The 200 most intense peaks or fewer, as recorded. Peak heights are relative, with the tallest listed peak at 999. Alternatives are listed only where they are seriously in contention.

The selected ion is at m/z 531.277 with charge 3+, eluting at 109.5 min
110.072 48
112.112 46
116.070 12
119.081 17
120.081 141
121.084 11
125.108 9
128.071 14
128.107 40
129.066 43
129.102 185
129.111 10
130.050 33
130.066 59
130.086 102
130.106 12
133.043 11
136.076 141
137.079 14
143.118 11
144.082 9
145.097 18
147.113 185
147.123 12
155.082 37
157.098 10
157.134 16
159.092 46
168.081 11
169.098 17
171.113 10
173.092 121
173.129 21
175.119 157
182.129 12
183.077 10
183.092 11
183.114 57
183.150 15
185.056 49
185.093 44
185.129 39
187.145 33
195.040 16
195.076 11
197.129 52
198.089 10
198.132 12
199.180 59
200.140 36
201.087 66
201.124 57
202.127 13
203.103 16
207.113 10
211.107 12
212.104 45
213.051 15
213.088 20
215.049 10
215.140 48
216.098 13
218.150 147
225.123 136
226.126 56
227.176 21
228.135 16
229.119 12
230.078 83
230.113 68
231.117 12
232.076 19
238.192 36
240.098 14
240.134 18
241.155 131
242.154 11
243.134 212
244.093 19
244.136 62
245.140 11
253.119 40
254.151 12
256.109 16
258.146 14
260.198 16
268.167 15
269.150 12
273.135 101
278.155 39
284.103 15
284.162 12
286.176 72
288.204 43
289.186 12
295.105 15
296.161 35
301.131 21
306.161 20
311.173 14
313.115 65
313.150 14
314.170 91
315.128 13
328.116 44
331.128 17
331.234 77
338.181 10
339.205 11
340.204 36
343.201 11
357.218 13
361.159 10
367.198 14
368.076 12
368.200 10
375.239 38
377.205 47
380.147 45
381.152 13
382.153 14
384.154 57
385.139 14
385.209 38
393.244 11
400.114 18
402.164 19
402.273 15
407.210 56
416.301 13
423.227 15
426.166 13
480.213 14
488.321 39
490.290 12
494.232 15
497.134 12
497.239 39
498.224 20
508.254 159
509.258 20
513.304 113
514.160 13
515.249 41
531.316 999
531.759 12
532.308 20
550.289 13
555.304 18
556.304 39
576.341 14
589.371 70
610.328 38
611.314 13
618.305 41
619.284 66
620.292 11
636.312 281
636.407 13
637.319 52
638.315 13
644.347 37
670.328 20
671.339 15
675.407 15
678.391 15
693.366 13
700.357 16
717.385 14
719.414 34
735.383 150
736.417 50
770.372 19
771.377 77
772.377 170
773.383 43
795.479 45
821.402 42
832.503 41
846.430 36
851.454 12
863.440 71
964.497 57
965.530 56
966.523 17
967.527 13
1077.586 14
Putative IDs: {"DNTALLTQVQTTMR": 0.99}
Modified residues: none
Molecular formula: C65H114N20O24S
Explained intensity: 21%
Bonds covered: 12 of 13
Species: Mus musculus
Measured neutral mass: 1590.809 Da
Ions assigned: 175.119 = y(1) +R, 306.161 = y(2) +M, 407.210 = y(3) +T, 508.254 = y(4) +T, 636.312 = y(5) +Q, 735.383 = y(6) +V, 863.440 = y(7) +Q, 964.497 = y(8) +T, 1077.586 = y(9) +L, 230.078 = b(2) +DN, 331.128 = b(3) +T, 402.164 = b(4) +A, 515.249 = b(5) +L, 618.305 = y(5)-H2O, 619.284 = y(5)-NH3, 717.385 = y(6)-H2O, 846.430 = y(7)-NH3, 423.227 = y(7)-H2O²⁺, 213.051 = b(2)-NH3, 313.115 = b(3)-H2O, 384.154 = b(4)-H2O, 385.139 = b(4)-NH3, 497.239 = b(5)-H2O, 498.224 = b(5)-NH3, 610.328 = b(6)-H2O, 611.314 = b(6)-NH3, 268.167 = int(TAL-H2O), 286.176 = int(TAL), 343.201 = int(LTQ), 509.258 = y(4) M+1, 620.292 = y(5)-NH3 M+1, 637.319 = y(5) M+1

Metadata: In terms of species, the sample is from Mus musculus. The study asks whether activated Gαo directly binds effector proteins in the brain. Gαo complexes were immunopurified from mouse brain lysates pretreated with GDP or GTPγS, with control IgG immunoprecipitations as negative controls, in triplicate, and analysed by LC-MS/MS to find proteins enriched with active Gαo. Experimental condition: material: whole brain lysate immunoprecipitate; treatment: control IgG IP; extract: gel plug in-gel tryptic digest. Proteolysis was carried out with trypsin. The mass spectrometer used for acquisition was Q Exactive Plus.